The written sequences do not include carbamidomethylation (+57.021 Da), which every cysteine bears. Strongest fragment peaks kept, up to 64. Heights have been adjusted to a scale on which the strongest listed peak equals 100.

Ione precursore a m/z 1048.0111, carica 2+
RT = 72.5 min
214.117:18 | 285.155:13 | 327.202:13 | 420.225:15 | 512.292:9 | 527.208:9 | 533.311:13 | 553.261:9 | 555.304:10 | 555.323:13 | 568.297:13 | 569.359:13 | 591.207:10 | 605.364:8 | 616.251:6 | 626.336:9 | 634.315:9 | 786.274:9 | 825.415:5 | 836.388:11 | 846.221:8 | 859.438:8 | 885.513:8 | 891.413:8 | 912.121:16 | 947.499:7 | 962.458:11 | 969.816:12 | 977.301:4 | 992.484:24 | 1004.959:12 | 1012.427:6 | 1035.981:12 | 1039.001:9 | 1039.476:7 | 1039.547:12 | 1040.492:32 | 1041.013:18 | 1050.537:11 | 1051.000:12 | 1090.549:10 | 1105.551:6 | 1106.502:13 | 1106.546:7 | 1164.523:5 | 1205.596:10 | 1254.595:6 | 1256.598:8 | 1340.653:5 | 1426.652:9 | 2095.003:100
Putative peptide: NVLVENSSFDVGDDAICIK (high, 90%)
Elemental formula: C89H143N23O33S | Monoisotopic mass: 2093.9939 Da | Share of listed intensity explained: 35% | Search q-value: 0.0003 | Protein's organism: Flavobacterium johnsoniae | Observed mass: 2094.008 Da | Order taken from the database: N1-V2, V4-E5, S7-F9, D10-V11, G12-A15, C17-K19
Peak labels: b2 = 214.117; b3 = 327.202; y3 = 420.225; y4 = 533.311; y10²⁺ = 553.261; b5 = 555.323; b8-H2O = 825.415; y8 = 891.413; prec-H2O²⁺ = 1039.001; prec-NH3²⁺ = 1039.476; y13 = 1426.652; prec = 2095.003

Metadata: Source organism: Flavobacterium johnsoniae. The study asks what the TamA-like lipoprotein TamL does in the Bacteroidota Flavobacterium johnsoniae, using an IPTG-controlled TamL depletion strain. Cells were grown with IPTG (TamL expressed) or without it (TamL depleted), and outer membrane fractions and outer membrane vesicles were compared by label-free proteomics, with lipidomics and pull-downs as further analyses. The sample: medium: CYE medium. Cleavage enzyme: trypsin. The spectra were recorded on timsTOF Pro.